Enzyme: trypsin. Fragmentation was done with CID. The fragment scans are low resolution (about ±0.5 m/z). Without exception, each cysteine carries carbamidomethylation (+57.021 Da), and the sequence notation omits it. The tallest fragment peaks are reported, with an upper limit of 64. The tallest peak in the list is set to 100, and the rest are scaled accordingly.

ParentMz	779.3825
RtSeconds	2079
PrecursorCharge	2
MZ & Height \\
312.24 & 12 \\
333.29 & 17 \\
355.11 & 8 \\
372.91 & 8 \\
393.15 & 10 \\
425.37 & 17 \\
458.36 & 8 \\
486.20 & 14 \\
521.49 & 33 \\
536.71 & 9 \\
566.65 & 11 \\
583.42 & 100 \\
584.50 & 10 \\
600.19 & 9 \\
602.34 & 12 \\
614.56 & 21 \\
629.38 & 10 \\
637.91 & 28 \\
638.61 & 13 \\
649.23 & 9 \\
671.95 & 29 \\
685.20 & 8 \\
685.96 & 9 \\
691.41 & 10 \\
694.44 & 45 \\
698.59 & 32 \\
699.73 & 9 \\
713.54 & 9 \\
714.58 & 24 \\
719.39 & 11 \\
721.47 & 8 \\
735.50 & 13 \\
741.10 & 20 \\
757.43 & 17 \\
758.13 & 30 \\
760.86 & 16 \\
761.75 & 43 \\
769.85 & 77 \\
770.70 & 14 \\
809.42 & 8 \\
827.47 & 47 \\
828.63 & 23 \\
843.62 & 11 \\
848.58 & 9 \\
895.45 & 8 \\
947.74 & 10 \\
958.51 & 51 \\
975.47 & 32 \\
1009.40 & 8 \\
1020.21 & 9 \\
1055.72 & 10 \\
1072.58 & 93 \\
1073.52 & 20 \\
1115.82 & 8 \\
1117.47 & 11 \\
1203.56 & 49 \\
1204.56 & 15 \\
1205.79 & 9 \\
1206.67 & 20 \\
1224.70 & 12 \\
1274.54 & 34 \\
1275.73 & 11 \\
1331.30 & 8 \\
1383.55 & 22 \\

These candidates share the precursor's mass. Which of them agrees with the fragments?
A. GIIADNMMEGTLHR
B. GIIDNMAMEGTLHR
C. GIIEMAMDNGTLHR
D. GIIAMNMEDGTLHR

D (GIIAMNMEDGTLHR). b and y ions that find a matching peak: 13 for A, 9 for B, 8 for C and 18 for D.

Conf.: 99%
Assignments: 583.42 -> y5, 1072.58 -> y9, 958.51 -> y8, 1203.56 -> y10, 827.47 -> y7, 694.44 -> y12++, 1274.54 -> y11, 698.59 -> y6, 975.47 -> b9, 637.91 -> y11++, 828.63 -> y7 isotope, 1383.55 -> b13, 1073.52 -> y9 isotope, 425.37 -> y3, 1204.56 -> y10 isotope, 486.20 -> b5, 602.34 -> y10++, 312.24 -> y2, 1275.73 -> y11 isotope, 584.50 -> y5 isotope, 699.73 -> y6 isotope, 458.36 -> a5, 809.42 -> y7-H2O